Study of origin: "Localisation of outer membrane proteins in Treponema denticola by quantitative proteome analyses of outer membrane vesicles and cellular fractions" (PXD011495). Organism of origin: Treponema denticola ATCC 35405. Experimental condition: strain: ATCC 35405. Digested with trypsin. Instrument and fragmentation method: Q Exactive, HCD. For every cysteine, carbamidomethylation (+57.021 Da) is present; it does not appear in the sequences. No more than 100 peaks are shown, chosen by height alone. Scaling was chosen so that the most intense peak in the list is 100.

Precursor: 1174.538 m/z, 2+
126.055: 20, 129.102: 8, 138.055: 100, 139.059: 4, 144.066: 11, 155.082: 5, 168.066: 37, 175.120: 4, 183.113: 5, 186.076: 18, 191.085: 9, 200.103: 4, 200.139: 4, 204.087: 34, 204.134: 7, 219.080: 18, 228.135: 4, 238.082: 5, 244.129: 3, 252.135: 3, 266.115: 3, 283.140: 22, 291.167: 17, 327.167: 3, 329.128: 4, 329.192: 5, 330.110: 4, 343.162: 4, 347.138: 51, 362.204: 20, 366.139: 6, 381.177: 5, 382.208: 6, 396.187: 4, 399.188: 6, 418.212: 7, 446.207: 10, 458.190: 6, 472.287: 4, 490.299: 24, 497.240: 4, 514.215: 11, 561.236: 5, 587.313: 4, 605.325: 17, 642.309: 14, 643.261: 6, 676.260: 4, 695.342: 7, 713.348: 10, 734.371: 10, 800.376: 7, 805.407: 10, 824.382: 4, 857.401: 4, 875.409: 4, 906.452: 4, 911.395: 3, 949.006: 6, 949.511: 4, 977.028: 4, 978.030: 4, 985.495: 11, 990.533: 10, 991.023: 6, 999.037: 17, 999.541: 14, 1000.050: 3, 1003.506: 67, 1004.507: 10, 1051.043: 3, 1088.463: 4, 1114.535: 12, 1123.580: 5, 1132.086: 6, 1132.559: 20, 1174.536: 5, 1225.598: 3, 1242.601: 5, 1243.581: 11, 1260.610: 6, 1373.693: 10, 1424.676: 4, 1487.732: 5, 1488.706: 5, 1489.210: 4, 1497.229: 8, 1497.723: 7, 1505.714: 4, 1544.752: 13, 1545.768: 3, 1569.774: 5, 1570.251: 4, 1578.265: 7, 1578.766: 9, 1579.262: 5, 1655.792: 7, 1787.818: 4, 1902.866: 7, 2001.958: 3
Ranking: {"M[Oxidation]AQVDDQGNLQEPTAEDKASGK": "firm, 99%"}
Chemical formula: C94H154N28O40S
Share of listed intensity explained: 53%
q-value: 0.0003
Protein: Flagellar filament outer layer protein (flaA, Q73M00)
Ions assigned: 129.102 is y1-18; 155.082 is b2-64; 191.085 is a2; 200.103 is internal AQ; 200.139 is internal KA; 204.134 is y2; 219.080 is b2; 228.135 is internal QV; 244.129 is internal DK; 283.140 is b3-64; 291.167 is y3; 329.128 is b3-18; 330.110 is b3-17; 343.162 is internal QVD; 347.138 is b3; 362.204 is y4; 382.208 is b4-64; 399.188 is internal EPTA; 418.212 is a4; 446.207 is b4; 458.190 is internal QVDD; 472.287 is y5-18; 490.299 is y5; 514.215 is internal PTAED; 561.236 is b5; 587.313 is y6-18; 605.325 is y6; 642.309 is internal PTAEDK; 676.260 is b6; 734.371 is y7; 805.407 is y8; 906.452 is y9; 985.495 is y10-18; 1003.506 is y10; 1004.507 is y10+i; 1088.463 is b10; 1114.535 is y11-18; 1132.559 is y11; 1174.536 is precursor(2+); 1242.601 is y12-18; 1243.581 is y12-17; 1260.610 is y12; 1373.693 is y13; 1487.732 is y14; 1544.752 is y15; 1545.768 is y15+i; 1655.792 is y16-17; 1902.866 is y18